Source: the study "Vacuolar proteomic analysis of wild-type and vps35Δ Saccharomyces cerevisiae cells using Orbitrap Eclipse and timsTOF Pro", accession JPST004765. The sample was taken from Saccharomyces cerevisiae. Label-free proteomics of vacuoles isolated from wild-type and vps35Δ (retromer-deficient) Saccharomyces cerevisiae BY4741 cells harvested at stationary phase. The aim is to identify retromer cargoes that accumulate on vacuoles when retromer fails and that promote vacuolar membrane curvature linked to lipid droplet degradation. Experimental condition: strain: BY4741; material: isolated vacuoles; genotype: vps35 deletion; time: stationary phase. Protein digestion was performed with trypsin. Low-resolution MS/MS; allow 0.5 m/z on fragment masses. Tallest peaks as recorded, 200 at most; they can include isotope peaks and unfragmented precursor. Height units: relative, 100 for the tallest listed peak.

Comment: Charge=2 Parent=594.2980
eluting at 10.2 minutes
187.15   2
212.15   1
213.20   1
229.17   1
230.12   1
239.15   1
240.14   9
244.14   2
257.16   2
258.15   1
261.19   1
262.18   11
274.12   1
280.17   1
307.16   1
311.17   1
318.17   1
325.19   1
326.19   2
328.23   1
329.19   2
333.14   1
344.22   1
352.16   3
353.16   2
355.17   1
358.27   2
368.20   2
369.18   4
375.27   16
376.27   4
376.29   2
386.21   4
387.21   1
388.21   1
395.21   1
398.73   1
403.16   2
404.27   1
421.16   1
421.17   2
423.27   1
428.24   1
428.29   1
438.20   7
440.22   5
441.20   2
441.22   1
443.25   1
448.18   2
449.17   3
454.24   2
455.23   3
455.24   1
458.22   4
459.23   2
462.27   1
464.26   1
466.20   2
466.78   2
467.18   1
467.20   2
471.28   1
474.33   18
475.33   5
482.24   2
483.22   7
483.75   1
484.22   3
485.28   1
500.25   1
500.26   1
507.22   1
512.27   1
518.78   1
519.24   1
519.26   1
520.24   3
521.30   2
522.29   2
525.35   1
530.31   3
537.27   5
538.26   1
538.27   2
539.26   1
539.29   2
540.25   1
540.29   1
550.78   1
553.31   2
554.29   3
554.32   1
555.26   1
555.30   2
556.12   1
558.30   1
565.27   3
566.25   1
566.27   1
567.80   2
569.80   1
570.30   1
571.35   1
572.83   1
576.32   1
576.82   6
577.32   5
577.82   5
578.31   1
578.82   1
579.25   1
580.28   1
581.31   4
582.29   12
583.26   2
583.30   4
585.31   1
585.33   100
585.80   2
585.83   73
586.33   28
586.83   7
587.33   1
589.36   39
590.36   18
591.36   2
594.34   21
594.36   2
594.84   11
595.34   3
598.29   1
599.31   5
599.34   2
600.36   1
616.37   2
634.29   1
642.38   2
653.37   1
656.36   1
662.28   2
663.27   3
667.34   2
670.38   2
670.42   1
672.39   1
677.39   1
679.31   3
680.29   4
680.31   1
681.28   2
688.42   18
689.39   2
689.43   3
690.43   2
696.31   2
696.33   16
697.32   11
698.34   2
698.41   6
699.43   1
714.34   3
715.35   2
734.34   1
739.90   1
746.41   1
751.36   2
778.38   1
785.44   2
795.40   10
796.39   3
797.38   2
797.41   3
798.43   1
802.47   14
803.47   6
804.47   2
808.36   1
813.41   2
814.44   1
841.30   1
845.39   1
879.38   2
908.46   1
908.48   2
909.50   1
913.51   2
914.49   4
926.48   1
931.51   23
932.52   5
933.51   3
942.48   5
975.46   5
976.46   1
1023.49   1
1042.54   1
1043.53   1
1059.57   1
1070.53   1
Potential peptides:
#1 QQENVDVIDK - firm, 99%
Molecular formula: C49H82N14O20
Monoisotopic mass: 1186.5830 Da
Explained intensity: 46%
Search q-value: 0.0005
Neutral mass: 1186.581 Da
Peak labels: 240.14 b2-NH3+, 244.14 y2-H2O+, 257.16 b2+, 262.18 y2+, 369.18 b3-NH3+, 375.27 y3+, 376.27 y3+ 13C, 386.21 b3+, 387.21 b3+ 13C, 474.33 y4+, 475.33 y4+ 13C, 482.24 b4-H2O+, 483.22 b4-NH3+, 581.31 b5-H2O+, 582.29 b5-NH3+, 583.26 b5-NH3+ 13C, 585.33 precursor-H2O++, 589.36 y5+, 590.36 y5+ 13C, 599.31 b5+, 670.38 y6-H2O+, 688.42 y6+, 689.39 y6+ 13C, 696.33 b6-H2O+, 714.34 b6+, 715.35 b6+ 13C, 795.40 b7-H2O+, 802.47 y7+, 803.47 y7+ 13C, 813.41 b7+, 814.44 b7+ 13C, 908.48 b8-H2O+, 913.51 y8-H2O+, 914.49 y8-NH3+, 931.51 y8+, 932.52 y8+ 13C